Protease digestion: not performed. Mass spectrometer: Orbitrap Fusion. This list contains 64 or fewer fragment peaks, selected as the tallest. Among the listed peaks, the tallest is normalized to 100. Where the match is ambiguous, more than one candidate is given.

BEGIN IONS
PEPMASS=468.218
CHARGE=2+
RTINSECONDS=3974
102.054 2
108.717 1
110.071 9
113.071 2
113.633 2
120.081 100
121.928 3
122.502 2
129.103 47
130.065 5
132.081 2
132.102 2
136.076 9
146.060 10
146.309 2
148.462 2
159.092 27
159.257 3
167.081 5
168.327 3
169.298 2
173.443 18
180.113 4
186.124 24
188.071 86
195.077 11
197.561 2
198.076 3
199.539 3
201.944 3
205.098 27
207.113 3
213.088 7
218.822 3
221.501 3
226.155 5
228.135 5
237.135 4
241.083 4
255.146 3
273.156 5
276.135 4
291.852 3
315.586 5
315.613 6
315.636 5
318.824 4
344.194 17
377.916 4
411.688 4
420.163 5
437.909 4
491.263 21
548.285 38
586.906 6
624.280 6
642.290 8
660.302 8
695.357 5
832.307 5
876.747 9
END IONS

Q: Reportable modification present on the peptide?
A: Yes. To be listed: cyclisation to pyroglutamate on the N-terminus.

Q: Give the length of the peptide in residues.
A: Length: 8 residues.

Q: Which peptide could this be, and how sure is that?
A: [-17.0265]-QEFGKSAW - 0.99

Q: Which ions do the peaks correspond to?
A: y1 (205.098); y2 (276.135); y4 (491.263); y5 (548.285); y6 (695.357); b2 (241.083); b6 (660.302); b6-H2O (642.290); a2 (213.088); int GKS-H2O (255.146); int GKS (273.156); int GKSA (344.194); E immonium (102.054); F immonium (120.081); W immonium (159.092)

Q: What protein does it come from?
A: 182 kDa tankyrase-1-binding protein (TNKS1BP1, Q9C0C2), residues 950 to 957.

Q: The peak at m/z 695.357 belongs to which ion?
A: m/z 695.357 is due to y6, that is, the last 6 residues (FGKSAW), charge 1+.

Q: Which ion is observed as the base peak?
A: The peak at m/z 120.081 is the ion F immonium, which here means the immonium ion of phenylalanine.

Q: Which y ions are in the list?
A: y1, y2, y4, y5 and y6.